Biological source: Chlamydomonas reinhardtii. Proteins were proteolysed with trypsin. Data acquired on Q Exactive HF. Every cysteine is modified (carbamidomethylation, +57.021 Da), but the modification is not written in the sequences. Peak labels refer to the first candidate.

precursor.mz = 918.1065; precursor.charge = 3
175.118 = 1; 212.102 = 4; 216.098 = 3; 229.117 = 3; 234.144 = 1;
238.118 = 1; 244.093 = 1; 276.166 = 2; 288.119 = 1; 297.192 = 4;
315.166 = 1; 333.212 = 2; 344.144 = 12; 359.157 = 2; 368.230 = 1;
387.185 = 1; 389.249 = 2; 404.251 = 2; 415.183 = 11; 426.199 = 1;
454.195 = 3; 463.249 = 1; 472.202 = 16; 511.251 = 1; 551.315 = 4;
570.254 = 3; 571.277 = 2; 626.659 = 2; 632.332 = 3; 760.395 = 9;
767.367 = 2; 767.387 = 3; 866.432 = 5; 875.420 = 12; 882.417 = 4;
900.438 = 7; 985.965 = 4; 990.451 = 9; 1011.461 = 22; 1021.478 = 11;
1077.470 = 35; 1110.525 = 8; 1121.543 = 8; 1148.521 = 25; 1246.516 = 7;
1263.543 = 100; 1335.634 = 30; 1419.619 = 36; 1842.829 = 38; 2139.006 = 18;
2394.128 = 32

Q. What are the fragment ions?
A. 234.144 is y2 +SK | 333.212 is y3 +V | 404.251 is y4 +A | 551.315 is y5 +F | 276.166 is y5++ | 767.387 is y7 +SE | 882.417 is y8 +D | 1011.461 is y9 +E | 1110.525 is y10 +V | 1842.829 is y17 | 985.965 is y18++ +K | 1021.478 is y19++ +A | 2139.006 is y20 +P | 2394.128 is y23 +PSA | 359.157 is b4 | 212.102 is b3-H2O | 216.098 is int. AGS | 288.119 is int. SAE | 297.192 is int. PAK | 344.144 is int. VED | 368.230 is int. APAK

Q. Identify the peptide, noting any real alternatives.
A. ASAEPSAPAKPAGSQEYVEDSEFAVSK
Confidence: 0.99